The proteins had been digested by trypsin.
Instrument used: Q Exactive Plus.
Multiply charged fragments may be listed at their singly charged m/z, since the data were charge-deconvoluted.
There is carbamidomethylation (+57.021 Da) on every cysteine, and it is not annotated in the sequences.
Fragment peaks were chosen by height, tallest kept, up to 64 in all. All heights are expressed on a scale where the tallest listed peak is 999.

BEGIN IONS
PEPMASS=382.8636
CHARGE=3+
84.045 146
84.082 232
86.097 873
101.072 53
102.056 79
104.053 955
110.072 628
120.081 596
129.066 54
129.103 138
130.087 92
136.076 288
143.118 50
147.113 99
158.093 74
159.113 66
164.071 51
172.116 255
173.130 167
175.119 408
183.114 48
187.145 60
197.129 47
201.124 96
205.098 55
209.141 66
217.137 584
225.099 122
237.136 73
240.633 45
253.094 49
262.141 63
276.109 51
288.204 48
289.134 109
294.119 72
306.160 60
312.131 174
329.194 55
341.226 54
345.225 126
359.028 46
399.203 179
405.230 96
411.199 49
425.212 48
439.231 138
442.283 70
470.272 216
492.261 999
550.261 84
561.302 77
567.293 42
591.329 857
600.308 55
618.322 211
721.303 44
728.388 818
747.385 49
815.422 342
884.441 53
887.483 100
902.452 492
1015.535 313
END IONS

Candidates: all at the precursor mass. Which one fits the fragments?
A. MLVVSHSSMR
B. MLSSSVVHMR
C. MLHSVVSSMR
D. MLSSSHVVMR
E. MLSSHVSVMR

Answer: E

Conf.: almost certain
Peaks accounted for:
m/z 175.119: y1+
m/z 306.160: y2+
m/z 405.230: y3+
m/z 492.261: y4+
m/z 591.329: y5+
m/z 728.388: y6+
m/z 815.422: y7+
m/z 902.452: y8+
m/z 1015.535: y9+
m/z 158.093: y1-NH3+
m/z 289.134: y2-NH3+
m/z 884.441: y8-H2O+
m/z 217.137: a2+
m/z 173.130: internal-LS-CO
m/z 183.114: internal-LS-H2O
m/z 201.124: internal-LS
m/z 209.141: internal-HV-CO
m/z 225.099: internal-SH
m/z 237.136: internal-HV
m/z 294.119: internal-SSH-H2O
m/z 312.131: internal-SSH
m/z 411.199: internal-SSHV
m/z 425.212: internal-LSSH
m/z 86.097: imm L/I
m/z 104.053: imm M
m/z 110.072: imm H